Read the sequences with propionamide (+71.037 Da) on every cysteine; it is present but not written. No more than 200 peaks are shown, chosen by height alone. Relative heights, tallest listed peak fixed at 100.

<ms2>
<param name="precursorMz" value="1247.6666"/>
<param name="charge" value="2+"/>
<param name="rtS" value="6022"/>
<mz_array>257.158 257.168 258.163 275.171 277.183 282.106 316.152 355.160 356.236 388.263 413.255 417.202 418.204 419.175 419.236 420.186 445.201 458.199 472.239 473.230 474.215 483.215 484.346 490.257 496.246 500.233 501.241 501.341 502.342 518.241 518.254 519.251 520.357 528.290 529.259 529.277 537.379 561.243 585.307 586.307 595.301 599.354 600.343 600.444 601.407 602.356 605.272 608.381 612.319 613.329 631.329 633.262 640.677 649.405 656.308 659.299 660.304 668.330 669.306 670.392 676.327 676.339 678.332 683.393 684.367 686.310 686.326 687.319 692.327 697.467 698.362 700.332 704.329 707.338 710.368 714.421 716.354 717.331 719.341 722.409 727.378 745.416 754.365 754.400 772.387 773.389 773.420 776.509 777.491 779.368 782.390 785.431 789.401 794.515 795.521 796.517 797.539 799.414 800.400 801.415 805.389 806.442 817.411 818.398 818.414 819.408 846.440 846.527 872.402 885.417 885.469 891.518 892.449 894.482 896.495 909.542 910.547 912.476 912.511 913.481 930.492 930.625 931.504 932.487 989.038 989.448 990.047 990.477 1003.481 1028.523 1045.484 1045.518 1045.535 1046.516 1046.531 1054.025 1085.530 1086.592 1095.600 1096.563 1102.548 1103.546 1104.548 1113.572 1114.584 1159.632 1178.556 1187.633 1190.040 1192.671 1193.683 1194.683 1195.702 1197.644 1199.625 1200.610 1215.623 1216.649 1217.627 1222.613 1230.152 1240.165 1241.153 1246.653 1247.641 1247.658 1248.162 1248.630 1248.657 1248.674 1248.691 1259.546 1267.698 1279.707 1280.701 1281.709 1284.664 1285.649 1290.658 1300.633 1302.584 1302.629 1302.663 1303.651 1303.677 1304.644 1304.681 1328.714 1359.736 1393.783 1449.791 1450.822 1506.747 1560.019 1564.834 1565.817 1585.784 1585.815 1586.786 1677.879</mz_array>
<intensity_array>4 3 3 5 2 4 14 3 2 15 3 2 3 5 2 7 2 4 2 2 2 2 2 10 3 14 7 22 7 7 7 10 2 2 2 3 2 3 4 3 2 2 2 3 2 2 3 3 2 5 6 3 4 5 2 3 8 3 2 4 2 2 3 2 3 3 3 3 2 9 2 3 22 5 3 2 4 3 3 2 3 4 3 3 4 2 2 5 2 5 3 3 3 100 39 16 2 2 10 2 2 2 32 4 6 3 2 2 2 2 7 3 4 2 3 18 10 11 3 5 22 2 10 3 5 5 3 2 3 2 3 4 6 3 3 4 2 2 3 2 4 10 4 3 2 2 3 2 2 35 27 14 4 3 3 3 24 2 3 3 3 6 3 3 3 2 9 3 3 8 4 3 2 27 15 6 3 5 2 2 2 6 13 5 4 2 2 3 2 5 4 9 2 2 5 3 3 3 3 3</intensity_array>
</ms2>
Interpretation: TTSEVWLIDGLSPWDPPVLIQK 0.99
Mods: none; Formula: C117H180N26O34; Mass error: +1.3 ppm; Share of listed intensity explained: 54%; Cleavages seen: 16 of 21; Protein: Prolyl endopeptidase-like (PREPL, Q4J6C6); Protein positions: 273-294; Protein's organism: Homo sapiens; Precursor neutral mass: 2493.319 Da
Annotation: 257.158 y2-H2O | 275.171 y2 | 316.152 internal-SEV | 388.263 y3 | 413.255 internal-WLI | 419.175 b4 | 500.233 b5-H2O | 501.241 b5-H2O iso1 | 501.341 y4 | 502.342 y4 iso1 | 518.241 b5 | 676.327 a6 | 686.310 b6-H2O | 697.467 y6 | 704.329 b6 | 777.491 y7-NH3 | 794.515 y7 | 795.521 y7 iso1 | 799.414 b7-H2O | 817.411 b7 | 818.414 b7 iso1 | 891.518 y8-H2O | 909.542 y8 | 910.547 y8 iso1 | 912.476 b8-H2O | 913.481 b8-H2O iso1 | 930.492 b8 | 931.504 b8 iso1 | 989.038 y17++ | 1045.518 b9 | 1046.516 b9 iso1 | 1095.600 y9 | 1102.548 b10 | 1187.633 a11 | 1192.671 y10 | 1193.683 y10 iso1 | 1194.683 y10 iso2 | 1215.623 b11 | 1247.658 prec++ | 1279.707 y11 | 1280.701 y11 iso1 | 1281.709 y11 iso2 | 1284.664 b12-H2O | 1302.663 b12 | 1303.677 b12 iso1 | 1304.681 b12 iso2 | 1449.791 y13 | 1564.834 y14 | 1585.784 b14 | 1586.786 b14 iso1

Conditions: The biological material was derived from Homo sapiens. The sample: material: cerebral cortex; clinical group: Alzheimer disease; extract: sarkosyl-insoluble fraction. Proteins were cut into peptides with trypsin. The data come from timsTOF Pro.